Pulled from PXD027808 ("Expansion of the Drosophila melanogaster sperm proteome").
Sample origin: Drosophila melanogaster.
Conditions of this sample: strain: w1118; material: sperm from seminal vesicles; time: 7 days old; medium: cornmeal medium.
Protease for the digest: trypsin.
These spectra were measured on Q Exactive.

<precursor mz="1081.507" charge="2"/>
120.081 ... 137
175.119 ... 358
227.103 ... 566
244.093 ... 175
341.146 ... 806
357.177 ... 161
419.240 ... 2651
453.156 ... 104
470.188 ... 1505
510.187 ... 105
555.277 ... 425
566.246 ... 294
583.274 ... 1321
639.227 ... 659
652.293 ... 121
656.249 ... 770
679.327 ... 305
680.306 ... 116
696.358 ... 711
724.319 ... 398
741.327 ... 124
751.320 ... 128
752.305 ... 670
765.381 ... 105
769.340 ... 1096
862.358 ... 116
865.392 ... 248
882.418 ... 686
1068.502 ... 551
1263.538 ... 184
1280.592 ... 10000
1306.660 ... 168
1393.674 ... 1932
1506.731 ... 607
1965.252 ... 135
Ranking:
- DAPENEIIPDGYNSLDPFR - fairly high, 90%
Modifications: none | Molecular formula: C95H140N24O34 | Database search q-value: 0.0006 | Protein: Male fertility factor kl3 (kl-3, A8Y5B7)
Peak identities: 120.081 [Imm-F]; 175.119 [y1]; 227.103 [PE internal]; 244.093 [EN internal]; 341.146 [PEN internal]; 357.177 [NEI internal]; 419.240 [y3]; 470.188 [PENE internal]; 510.187 [b5-NH3]; 583.274 [y10-H2O^2+]; 639.227 [b6-NH3]; 656.249 [b6]; 696.358 [PENEII internal]; 751.320 [b7-H2O]; 752.305 [b7-NH3]; 769.340 [b7]; 865.392 [b8-NH3]; 882.418 [b8]; 1068.502 [y9]; 1280.592 [y11]; 1393.674 [y12]